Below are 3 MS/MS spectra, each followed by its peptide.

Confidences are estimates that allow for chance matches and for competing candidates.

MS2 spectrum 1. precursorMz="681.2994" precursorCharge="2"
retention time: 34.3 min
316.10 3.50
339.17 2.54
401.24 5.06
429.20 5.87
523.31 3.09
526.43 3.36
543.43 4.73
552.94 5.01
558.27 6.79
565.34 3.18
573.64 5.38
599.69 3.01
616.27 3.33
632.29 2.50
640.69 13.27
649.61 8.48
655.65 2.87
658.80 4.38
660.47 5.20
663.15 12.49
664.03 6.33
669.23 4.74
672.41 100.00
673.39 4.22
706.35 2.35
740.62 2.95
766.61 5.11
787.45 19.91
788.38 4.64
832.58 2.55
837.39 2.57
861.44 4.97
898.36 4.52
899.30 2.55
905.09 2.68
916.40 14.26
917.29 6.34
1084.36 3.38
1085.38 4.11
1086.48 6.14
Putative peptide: [Gln->pyro-Glu]-QM[Oxidation]GLEDENGEIK (good, 90%)
Formula: C55H88N14O24S
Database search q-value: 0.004
Peaks accounted for:
316.10 3.50 = b3
339.17 2.54 = ?
401.24 5.06 = a4
429.20 5.87 = b4
523.31 3.09 = ?
526.43 3.36 = ?
543.43 4.73 = ?
552.94 5.01 = ?
558.27 6.79 = b5
565.34 3.18 = ?
573.64 5.38 = ?
599.69 3.01 = ?
616.27 3.33 = ?
632.29 2.50 = ?
640.69 13.27 = ?
649.61 8.48 = ?
655.65 2.87 = ?
658.80 4.38 = ?
660.47 5.20 = ?
663.15 12.49 = ?
664.03 6.33 = ?
669.23 4.74 = ?
672.41 100.00 = parent-H2O 2+
673.39 4.22 = ?
706.35 2.35 = ?
740.62 2.95 = ?
766.61 5.11 = ?
787.45 19.91 = y7-NH3
788.38 4.64 = y7-NH3 isotope
832.58 2.55 = ?
837.39 2.57 = ?
861.44 4.97 = ?
898.36 4.52 = b8-H2O
899.30 2.55 = ?
905.09 2.68 = ?
916.40 14.26 = b8
917.29 6.34 = b8 isotope
1084.36 3.38 = b10-H2O
1085.38 4.11 = b10-NH3
1086.48 6.14 = y10-NH3

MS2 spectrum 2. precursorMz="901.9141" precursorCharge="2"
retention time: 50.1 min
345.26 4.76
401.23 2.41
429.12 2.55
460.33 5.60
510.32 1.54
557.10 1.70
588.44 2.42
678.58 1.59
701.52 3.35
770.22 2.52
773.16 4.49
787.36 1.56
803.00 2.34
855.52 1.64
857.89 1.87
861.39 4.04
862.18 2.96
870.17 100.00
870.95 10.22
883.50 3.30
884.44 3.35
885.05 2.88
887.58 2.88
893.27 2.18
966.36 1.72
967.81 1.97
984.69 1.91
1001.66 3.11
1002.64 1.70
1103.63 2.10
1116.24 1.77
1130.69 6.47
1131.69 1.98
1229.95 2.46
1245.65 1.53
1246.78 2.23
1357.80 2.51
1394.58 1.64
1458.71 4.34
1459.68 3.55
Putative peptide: [Gln->pyro-Glu]-QM[Oxidation]GLEDENGEIKDLGR (firm, 99%)
Formula: C73H119N21O30S
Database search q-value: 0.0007
Peaks accounted for:
345.26 4.76 = y3
401.23 2.41 = a4
429.12 2.55 = b4
460.33 5.60 = y4
510.32 1.54 = ?
557.10 1.70 = ?
588.44 2.42 = y5
678.58 1.59 = ?
701.52 3.35 = y6
770.22 2.52 = ?
773.16 4.49 = y14 2+
787.36 1.56 = ?
803.00 2.34 = ?
855.52 1.64 = ?
857.89 1.87 = ?
861.39 4.04 = ?
862.18 2.96 = ?
870.17 100.00 = ?
870.95 10.22 = ?
883.50 3.30 = ?
884.44 3.35 = ?
885.05 2.88 = ?
887.58 2.88 = y8
893.27 2.18 = ?
966.36 1.72 = ?
967.81 1.97 = ?
984.69 1.91 = ?
1001.66 3.11 = y9
1002.64 1.70 = y9 isotope
1103.63 2.10 = ?
1116.24 1.77 = ?
1130.69 6.47 = y10
1131.69 1.98 = y10 isotope
1229.95 2.46 = ?
1245.65 1.53 = ?
1246.78 2.23 = ?
1357.80 2.51 = y12-NH3
1394.58 1.64 = ?
1458.71 4.34 = b13
1459.68 3.55 = b13 isotope

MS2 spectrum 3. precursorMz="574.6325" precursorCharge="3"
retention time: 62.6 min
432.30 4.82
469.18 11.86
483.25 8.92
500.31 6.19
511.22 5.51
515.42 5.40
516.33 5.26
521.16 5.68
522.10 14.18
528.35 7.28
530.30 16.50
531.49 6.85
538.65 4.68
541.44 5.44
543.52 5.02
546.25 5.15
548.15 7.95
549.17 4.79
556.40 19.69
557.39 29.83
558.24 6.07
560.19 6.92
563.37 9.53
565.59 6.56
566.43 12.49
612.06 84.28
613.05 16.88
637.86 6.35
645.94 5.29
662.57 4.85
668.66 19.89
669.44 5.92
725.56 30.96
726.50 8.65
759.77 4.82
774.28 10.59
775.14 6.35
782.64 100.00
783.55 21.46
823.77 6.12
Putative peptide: SANNIYAQIIDDTKR (good, 90%)
Formula: C73H120N22O26
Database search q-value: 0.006
Peaks accounted for:
432.30 4.82 = ?
469.18 11.86 = ?
483.25 8.92 = b5-NH3
500.31 6.19 = b5
511.22 5.51 = ?
515.42 5.40 = ?
516.33 5.26 = ?
521.16 5.68 = ?
522.10 14.18 = y13 3+ or y9-NH3 2+
528.35 7.28 = ?
530.30 16.50 = y9 2+
531.49 6.85 = ?
538.65 4.68 = ?
541.44 5.44 = ?
543.52 5.02 = ?
546.25 5.15 = ?
548.15 7.95 = ?
549.17 4.79 = ?
556.40 19.69 = ?
557.39 29.83 = ?
558.24 6.07 = ?
560.19 6.92 = ?
563.37 9.53 = ?
565.59 6.56 = ?
566.43 12.49 = ?
612.06 84.28 = y10 2+
613.05 16.88 = ?
637.86 6.35 = ?
645.94 5.29 = ?
662.57 4.85 = ?
668.66 19.89 = y11 2+
669.44 5.92 = ?
725.56 30.96 = y12 2+
726.50 8.65 = ?
759.77 4.82 = ?
774.28 10.59 = ?
775.14 6.35 = ?
782.64 100.00 = y13 2+
783.55 21.46 = ?
823.77 6.12 = ?

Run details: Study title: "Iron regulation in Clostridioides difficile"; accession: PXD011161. The origin of the sample is Clostridioides difficile 050-P50-2011. Peptides were produced with trypsin as the protease. These are CID spectra acquired on LTQ Orbitrap Elite. Fragment tolerance: 0.5 m/z.